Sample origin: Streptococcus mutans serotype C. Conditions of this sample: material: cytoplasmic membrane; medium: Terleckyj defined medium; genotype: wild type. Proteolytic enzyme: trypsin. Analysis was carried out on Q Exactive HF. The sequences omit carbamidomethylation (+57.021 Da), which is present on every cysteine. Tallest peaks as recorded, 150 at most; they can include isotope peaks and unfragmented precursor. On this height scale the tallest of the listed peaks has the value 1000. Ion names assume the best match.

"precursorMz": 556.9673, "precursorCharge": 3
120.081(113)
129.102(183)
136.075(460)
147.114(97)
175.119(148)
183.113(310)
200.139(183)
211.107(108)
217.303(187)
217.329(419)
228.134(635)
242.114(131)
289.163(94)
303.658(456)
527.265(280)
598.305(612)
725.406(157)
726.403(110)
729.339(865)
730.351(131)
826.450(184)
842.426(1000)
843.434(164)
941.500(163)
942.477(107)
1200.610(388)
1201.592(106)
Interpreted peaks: 175.119 -> y1 | 289.163 -> y2 | 527.265 -> y4 | 598.305 -> y5 | 729.339 -> y6 | 842.426 -> y7 | 941.500 -> y8 | 1200.610 -> y11 | 228.134 -> b2 | 211.107 -> b2-NH3 | 200.139 -> a2 | 843.434 -> y7 13C
Sequence: INLQGTTVLMATHNR
Estimated probability: 99%
Formula: C70H121N23O22S
Monoisotopic mass: 1667.8777 Da
Intensity explained: 60%
Source protein: Cell division ATP-binding protein FtsE (ftsE, A0AAX1K3Y1)
Species: Streptococcus mutans
Neutral mass: 1667.880 Da